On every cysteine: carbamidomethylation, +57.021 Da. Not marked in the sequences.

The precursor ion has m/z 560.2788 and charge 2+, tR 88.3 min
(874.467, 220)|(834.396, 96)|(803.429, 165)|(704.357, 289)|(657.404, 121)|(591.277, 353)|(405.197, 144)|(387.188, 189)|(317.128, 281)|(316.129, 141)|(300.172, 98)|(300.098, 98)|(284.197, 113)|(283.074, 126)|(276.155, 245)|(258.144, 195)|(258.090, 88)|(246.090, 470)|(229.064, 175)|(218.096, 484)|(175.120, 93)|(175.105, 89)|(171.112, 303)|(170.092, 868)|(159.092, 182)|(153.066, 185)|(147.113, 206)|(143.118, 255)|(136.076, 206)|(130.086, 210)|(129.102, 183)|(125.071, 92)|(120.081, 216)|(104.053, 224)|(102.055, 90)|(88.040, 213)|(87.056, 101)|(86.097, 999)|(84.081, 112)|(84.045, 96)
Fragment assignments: 147.113 -> y1, 276.155 -> y2, 405.197 -> y3, 591.277 -> y4, 704.357 -> y5, 803.429 -> y6, 874.467 -> y7, 246.090 -> b2, 317.128 -> b3, 129.102 -> y1-H2O, 130.086 -> y1-NH3, 258.144 -> y2-H2O, 387.188 -> y3-H2O, 229.064 -> b2-NH3, 300.098 -> b3-NH3, 87.056 -> a1, 218.096 -> a2, 143.118 -> internal AV-CO, 171.112 -> internal AV, 284.197 -> internal AVI, 300.172 -> internal IW, 316.129 -> internal WE, 84.045 -> immonium E-H2O, 84.081 -> immonium K-NH3, 86.097 -> immonium L/I, 102.055 -> immonium E, 104.053 -> immonium M, 159.092 -> immonium W
Proposed sequence: NMAVIWEEK
Assignment confidence: high, 99%
Mods: none; Elemental formula: C50H78N12O15S; Calculated monoisotopic mass: 1118.5430 Da; Intensity explained: 73%; Backbone bonds with an ion: 7 of 8; Residues whose order the peaks leave open: N1-M2

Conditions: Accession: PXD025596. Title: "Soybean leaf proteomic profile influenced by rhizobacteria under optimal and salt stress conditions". Species of origin: Glycine max. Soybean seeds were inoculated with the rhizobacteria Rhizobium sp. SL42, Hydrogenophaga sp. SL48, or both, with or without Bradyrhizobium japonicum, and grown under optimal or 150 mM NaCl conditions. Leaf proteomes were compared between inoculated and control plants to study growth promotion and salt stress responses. Sample conditions: material: leaf; setting: growth chamber, vermiculite; time: 28 days after planting. Proteolysis was carried out with trypsin. Mass spectrometer: Q Exactive HF.